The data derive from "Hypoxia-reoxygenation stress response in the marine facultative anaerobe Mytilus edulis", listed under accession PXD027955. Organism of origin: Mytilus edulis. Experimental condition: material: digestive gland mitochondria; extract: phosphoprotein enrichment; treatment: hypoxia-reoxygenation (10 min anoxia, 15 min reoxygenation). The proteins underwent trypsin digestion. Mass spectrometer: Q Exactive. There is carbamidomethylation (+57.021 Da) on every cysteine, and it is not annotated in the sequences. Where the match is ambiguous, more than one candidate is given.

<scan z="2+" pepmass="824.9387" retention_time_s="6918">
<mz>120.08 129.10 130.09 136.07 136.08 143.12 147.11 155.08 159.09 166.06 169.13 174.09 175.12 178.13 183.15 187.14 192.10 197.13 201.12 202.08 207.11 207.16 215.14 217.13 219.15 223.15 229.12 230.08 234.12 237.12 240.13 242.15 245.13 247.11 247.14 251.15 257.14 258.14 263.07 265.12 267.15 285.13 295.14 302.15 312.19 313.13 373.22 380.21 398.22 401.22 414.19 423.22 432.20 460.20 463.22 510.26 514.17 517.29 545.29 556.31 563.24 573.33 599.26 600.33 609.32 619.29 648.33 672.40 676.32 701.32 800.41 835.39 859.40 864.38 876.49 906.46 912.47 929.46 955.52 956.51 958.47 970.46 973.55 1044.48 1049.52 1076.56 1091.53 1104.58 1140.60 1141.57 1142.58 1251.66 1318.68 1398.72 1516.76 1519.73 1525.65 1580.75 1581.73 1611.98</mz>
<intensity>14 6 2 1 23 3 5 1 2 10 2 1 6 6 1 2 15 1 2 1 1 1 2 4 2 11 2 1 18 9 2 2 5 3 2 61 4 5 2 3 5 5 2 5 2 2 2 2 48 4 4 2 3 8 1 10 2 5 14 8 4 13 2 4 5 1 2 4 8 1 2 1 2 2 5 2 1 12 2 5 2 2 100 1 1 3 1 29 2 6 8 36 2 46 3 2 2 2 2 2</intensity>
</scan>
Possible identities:
* LHFFMPGFVPLTSR 99%
Precursor mass error: +2.0 ppm
Cleavages seen: 8 of 13
Precursor neutral mass: 1647.863 Da
Order taken from the database: L1-H2, G7-F8, P10-S13
Explained peaks: {"120.08": "Imm-F", "155.08": "int(PG)", "169.13": "int(VP-CO)", "175.12": "y1", "187.14": "int(LT-CO)", "197.13": "int(VP)", "215.14": "int(LT)", "219.15": "int(FV-CO)", "223.15": "a2", "247.14": "int(FV)", "251.15": "b2", "257.14": "int(HF-CO)", "267.15": "int(FF-CO)", "285.13": "int(HF)", "295.14": "int(FF)", "302.15": "int(PGF)", "312.19": "int(PLT)", "380.21": "b3-H2O", "398.22": "b3", "401.22": "int(PGFV)", "432.20": "int(HFF)", "517.29": "a4", "545.29": "b4", "556.31": "y5-NH3", "563.24": "int(HFFM)", "573.33": "y5", "648.33": "a5", "672.40": "y6", "676.32": "b5", "876.49": "y8", "956.51": "y9-NH3", "973.55": "y9", "1104.58": "y10", "1251.66": "y11", "1398.72": "y12"}